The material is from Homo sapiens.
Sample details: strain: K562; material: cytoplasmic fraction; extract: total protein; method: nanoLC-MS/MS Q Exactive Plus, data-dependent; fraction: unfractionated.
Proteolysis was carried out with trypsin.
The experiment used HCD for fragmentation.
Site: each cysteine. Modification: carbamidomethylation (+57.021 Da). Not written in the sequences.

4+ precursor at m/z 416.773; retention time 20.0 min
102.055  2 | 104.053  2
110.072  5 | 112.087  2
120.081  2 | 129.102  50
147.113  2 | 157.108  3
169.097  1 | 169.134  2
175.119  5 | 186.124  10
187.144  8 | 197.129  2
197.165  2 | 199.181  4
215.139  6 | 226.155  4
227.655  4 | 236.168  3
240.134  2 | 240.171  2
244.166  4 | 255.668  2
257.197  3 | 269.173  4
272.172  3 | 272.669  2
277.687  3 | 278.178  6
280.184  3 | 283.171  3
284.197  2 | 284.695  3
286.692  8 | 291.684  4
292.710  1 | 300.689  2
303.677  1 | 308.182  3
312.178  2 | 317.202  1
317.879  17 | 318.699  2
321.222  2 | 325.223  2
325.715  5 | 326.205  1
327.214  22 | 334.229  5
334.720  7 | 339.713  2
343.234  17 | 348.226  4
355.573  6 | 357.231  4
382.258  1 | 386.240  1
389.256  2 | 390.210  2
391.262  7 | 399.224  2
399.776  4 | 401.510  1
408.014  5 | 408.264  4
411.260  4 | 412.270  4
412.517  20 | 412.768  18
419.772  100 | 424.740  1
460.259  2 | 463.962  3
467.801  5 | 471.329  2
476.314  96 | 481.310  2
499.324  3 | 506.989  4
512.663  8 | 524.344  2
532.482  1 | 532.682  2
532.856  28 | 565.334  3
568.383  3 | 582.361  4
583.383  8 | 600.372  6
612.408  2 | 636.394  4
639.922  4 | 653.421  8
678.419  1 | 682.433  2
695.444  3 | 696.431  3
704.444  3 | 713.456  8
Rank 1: KKELTLLGKPKRPR (confidence 0.99)
Mods: none
Calculated mass: 1663.0621 Da
Share of listed intensity explained: 77%
Organism: Homo sapiens
Residues the ladder does not order: P10-R12
Explained peaks: 102.06 [immonium E], 112.09 [immonium R-NH3], 129.10 [b2^2+], 157.11 [y1-H2O], 175.12 [y1], 186.12 [int(GK)], 187.14 [int(LT-CO)], 197.13 [int(LT-H2O)], 215.14 [int(LT)], 226.16 [int(KP)], 240.17 [b2-NH3], 257.20 [b2], 272.17 [y2], 280.18 [y7^3+], 284.20 [int(LLG)], 291.68 [b5-H2O^2+], 300.69 [b5^2+], 317.88 [y8^3+], 318.70 [y5-NH3^2+], 327.21 [y5^2+], 348.23 [b6-H2O^2+], 355.57 [y9^3+], 357.23 [b6^2+], 382.26 [int(PKR)], 386.24 [b3], 389.26 [y10^3+], 391.26 [y6^2+], 411.26 [y7-NH3^2+], 412.27 [precursor-H2O^4+], 412.52 [precursor-NH3^4+], 412.77 [precursor-NH3^4+ iso1], 419.77 [y7^2+], 467.80 [y8-NH3^2+], 471.33 [a4], 476.31 [y8^2+], 481.31 [b4-H2O], 499.32 [b4], 512.66 [y13^3+], 524.34 [y9-NH3^2+], 532.86 [y9^2+], 582.36 [b5-H2O], 583.38 [y10^2+], 600.37 [b5], 636.39 [y5-NH3], 639.92 [y11^2+], 653.42 [y5], 695.44 [b6-H2O], 696.43 [b6-NH3], 704.44 [y12^2+], 713.46 [b6]